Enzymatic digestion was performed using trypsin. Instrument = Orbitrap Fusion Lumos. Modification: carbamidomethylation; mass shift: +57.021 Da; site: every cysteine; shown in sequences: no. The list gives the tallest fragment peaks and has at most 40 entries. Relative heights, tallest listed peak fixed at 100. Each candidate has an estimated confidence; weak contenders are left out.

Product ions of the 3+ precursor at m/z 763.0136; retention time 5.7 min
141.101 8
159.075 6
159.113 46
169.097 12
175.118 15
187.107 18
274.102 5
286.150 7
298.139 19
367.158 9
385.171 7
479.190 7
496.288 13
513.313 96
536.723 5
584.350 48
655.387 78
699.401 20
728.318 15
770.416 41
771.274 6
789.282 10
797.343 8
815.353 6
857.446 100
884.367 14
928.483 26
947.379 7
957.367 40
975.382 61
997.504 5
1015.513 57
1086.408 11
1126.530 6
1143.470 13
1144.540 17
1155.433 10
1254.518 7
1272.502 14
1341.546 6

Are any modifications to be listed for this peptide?
No.

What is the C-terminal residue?
That is arginine (R).

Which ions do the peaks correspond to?
| m/z | ion |
|---|---|
| 175.118 | y1+ |
| 513.313 | y4+ |
| 584.350 | y5+ |
| 655.387 | y6+ |
| 770.416 | y7+ |
| 857.446 | y8+ |
| 928.483 | y9+ |
| 1015.513 | y10+ |
| 187.107 | b2+ |
| 728.318 | b7+ |
| 815.353 | b8+ |
| 975.382 | b9+ |
| 536.723 | b10++ |
| 1143.470 | b11+ |
| 1272.502 | b12+ |
| 286.150 | y2-NH3+ |
| 496.288 | y4-NH3+ |
| 997.504 | y10-H2O+ |
| 169.097 | b2-H2O+ |
| 385.171 | b4-H2O+ |
| 797.343 | b8-H2O+ |
| 957.367 | b9-H2O+ |
| 479.190 | b9-H2O++ |
| 1341.546 | b13-H2O+ |
| 159.113 | a2+ |
| 159.075 | int. SA |
| 274.102 | int. ASD |
| 298.139 | int. PAE |

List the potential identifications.
SVSESHTSCPAESASDAAPLQR - 99%